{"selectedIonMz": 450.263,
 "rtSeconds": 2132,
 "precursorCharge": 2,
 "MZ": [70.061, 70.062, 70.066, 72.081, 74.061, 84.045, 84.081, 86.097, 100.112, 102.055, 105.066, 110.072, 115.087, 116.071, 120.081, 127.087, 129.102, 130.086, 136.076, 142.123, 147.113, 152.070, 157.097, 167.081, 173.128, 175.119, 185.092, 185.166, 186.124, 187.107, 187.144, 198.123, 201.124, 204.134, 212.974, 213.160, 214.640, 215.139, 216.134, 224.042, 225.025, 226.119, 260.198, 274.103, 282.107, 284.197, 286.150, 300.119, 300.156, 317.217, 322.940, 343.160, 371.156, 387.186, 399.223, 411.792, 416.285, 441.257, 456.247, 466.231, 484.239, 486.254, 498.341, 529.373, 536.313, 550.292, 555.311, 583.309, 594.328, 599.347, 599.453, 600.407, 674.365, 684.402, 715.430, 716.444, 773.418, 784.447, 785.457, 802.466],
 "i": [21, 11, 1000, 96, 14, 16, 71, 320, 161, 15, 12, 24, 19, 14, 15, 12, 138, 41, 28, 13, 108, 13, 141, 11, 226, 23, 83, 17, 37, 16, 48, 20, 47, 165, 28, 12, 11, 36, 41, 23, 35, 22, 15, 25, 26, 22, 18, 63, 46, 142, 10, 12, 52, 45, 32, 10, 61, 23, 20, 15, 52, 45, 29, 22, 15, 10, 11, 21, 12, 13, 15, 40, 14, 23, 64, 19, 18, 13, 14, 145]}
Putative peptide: PSDALVLGK
Probability: 0.99
Modifications: none | Chemical formula: C40H70N10O13 | From protein: S-methyl-5'-thioadenosine phosphorylase (MTAP, Q3MHF7) | Location: 41-49 | Protein's organism: Bos taurus
Assigned peaks:
* 70.07 = Imm-P
* 86.10 = Imm-L/I
* 204.13 = y2
* 802.47 = y8
* 317.22 = y3
* 157.10 = a2
* 129.10 = y1-H2O
* 147.11 = y1
* 72.08 = Imm-V
* 185.09 = b2
* 84.08 = Imm-K-NH3
* 715.43 = y7
* 300.12 = b3
* 416.29 = y4
* 484.24 = b5
* 371.16 = b4
* 300.16 = int DAL
* 387.19 = int SDAL
* 130.09 = y1-NH3
* 600.41 = y6
* 186.12 = y2-H2O
* 399.22 = int DALV
* 282.11 = b3-H2O
* 274.10 = int SDA
* 441.26 = precursor-H2O++
* 529.37 = y5
* 284.20 = int ALV
* 583.31 = b6
* 456.25 = a5
* 185.17 = int LV-CO
* 187.11 = y2-NH3
* 466.23 = b5-H2O
* 343.16 = a4
* 213.16 = int LV
* 555.31 = a6
* 167.08 = b2-H2O

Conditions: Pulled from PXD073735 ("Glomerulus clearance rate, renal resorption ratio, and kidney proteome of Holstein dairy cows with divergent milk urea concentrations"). The material is from Bos taurus. Digested with trypsin. Tandem mass spectra were obtained on Q Exactive HF.